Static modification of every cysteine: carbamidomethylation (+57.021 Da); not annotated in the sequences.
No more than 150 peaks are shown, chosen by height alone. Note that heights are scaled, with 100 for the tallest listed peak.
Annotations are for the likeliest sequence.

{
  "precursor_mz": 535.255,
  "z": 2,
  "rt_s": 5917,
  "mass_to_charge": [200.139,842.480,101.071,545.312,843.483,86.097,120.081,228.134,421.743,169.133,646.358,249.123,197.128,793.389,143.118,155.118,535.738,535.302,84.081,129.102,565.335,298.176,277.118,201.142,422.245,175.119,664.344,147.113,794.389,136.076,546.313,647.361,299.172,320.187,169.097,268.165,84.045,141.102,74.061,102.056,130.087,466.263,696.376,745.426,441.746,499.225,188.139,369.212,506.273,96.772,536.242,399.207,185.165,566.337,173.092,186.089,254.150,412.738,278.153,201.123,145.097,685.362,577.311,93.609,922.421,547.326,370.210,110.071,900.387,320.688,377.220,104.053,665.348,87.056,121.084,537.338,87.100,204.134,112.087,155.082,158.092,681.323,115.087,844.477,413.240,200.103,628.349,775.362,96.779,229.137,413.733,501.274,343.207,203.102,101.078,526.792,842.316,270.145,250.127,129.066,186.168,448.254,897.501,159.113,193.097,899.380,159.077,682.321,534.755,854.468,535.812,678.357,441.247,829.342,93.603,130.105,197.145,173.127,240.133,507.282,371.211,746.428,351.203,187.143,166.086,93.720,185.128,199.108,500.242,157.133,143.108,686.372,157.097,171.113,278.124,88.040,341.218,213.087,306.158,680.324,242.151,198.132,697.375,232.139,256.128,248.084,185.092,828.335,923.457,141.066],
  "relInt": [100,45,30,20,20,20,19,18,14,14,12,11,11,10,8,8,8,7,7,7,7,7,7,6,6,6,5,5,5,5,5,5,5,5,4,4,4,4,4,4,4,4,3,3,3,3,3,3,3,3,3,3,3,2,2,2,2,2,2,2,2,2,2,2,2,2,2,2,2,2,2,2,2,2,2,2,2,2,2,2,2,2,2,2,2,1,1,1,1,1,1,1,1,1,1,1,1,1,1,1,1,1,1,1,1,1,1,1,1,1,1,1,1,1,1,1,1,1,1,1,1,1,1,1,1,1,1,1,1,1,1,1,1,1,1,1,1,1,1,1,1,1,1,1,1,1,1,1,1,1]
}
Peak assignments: 84.045 (E-H2O immonium), 86.097 (L/I immonium), 87.100 (L/I immonium+i), 102.056 (E immonium), 104.053 (M immonium), 112.087 (R-NH3 immonium), 120.081 (F immonium), 121.084 (F immonium+i), 158.092 (y1-NH3), 175.119 (y1), 249.123 (a2), 250.127 (a2+i), 277.118 (b2), 278.124 (b2+i), 306.158 (y2), 506.273 (y4), 577.311 (y5), 664.344 (y6), 665.348 (y6+i), 793.389 (y7), 794.389 (y7+i), 922.421 (y8)
Putative peptide: FEESASLMR - very strong, 99%
Theoretical neutral mass: 1068.4910 Da; Order taken from the database: S6-L7

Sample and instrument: The sample: organism: Synechococcus; treatment: cyanophage infection. Proteins were digested with trypsin. The spectra come from Q Exactive, and fragmentation was by HCD.